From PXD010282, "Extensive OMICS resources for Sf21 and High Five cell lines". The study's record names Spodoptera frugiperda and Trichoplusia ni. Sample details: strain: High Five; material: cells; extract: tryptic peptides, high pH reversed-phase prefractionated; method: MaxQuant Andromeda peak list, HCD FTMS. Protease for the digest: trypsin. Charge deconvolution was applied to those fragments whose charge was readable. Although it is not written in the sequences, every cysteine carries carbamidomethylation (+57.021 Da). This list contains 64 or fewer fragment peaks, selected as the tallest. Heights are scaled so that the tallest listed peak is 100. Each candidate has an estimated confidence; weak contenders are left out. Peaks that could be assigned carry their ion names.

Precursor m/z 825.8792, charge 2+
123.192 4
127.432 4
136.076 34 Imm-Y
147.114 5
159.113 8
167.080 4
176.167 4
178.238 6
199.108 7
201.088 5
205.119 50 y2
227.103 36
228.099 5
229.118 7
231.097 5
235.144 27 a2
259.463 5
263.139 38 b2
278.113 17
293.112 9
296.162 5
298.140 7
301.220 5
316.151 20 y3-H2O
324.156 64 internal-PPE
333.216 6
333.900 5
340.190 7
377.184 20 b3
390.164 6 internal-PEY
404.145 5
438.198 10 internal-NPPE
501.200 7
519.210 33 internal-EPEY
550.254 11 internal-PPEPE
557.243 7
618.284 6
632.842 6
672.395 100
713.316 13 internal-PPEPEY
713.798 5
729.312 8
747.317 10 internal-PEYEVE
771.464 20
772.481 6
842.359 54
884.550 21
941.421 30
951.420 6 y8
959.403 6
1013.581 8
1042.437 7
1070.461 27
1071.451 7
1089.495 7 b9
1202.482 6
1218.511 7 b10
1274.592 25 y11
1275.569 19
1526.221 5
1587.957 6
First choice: VYNPPEPEYEVESV
Conf.: 0.90
Modified residues: none; Formula: C75H107N15O27; Theoretical neutral mass: 1649.7461 Da; Bond coverage: 6 of 13; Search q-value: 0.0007